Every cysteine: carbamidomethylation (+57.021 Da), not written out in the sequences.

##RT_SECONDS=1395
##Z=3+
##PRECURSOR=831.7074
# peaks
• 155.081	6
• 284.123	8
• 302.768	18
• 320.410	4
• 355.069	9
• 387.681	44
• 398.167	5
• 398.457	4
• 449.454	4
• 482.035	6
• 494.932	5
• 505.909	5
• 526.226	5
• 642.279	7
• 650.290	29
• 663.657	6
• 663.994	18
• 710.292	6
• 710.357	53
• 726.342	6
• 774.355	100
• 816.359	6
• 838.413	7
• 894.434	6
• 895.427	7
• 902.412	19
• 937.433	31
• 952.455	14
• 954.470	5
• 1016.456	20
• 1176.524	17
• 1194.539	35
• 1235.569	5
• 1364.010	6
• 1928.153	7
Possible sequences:
1) GDAGPAGPKGEP[Oxidation]GSPGENGAP[Oxidation]GQM[Oxidation]GPR, very weak, 30%
2) GDAGPAGPKGEP[Oxidation]GSPGENGAP[Oxidation]GQMGP[Oxidation]R, very weak, 10%
Too few site-determining ions to place the modification firmly.
Assignments (first sequence): 774.355: y7, 387.681: y7^2+, 902.412: y9 +GA, 1016.456: y10 +N, 650.290: y13^2+ +PGE, 398.167: b5, 526.226: b7 +AG, 937.433: b11, 1194.539: b14 +P[Oxidation]GS, 710.357: y7-CH4SO, 838.413: y9-CH4SO, 952.455: y10-CH4SO, 1235.569: y13-CH4SO, 1176.524: b14-H2O, 155.081: int(GP), 284.123: int(PGE)

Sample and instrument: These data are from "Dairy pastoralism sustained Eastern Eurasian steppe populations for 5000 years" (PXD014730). The sample was taken from Homo sapiens. Experimental condition: material: dental calculus; extract: demineralized, SP3 protein extraction. The peptides result from digestion with trypsin. Which instrument? Q Exactive.